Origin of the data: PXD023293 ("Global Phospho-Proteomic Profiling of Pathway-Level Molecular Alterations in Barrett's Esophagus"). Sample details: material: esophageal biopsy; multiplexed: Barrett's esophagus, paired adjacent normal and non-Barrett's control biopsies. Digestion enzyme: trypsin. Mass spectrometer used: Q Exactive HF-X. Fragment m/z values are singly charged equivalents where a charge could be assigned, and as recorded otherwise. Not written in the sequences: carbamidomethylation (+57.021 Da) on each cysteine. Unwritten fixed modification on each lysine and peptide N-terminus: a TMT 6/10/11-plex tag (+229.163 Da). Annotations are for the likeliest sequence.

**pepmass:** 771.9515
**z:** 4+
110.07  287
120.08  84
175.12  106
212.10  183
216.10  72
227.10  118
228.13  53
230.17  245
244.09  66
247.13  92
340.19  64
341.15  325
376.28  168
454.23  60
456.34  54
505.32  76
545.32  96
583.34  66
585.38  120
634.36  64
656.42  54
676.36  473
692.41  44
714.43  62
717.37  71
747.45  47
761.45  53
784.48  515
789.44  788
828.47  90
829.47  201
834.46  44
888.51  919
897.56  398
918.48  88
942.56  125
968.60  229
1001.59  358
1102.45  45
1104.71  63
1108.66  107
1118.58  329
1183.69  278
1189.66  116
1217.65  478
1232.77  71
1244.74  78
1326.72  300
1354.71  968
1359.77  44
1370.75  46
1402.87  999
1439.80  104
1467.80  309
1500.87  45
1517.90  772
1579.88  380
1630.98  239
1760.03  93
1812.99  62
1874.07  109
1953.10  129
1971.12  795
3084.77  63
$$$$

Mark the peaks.
y1 (376.28); y2 (505.32); y3 (634.36); y4 (747.45); y5 (1104.71); y6 (1232.77); y8 (1402.87); y9 (1517.90); y10 (1630.98); y11 (1760.03); y12 (1874.07); y13 (1971.12); b3 (545.32); b4 (676.36); b5 (789.44); b6 (888.51); b7 (1001.59); y9-NH3 (1500.87); y13-H2O (1953.10); a5 (761.45); int PN (212.10); int NE-CO (216.10); int NE (244.09); int PNE (341.15); int LPNE (454.23); cleaved tag (230.17)

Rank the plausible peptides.
DLSMIVLLPNEIDGLQKLEEK
Est. probability: 0.99

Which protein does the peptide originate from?
Serpin B3 (SERPINB3, P29508), residues 240 to 260; number of other genes with the same peptide: 1.

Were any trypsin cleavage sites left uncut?
Missed after K17; count 1.

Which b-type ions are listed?
b3, b4, b5, b6 and b7.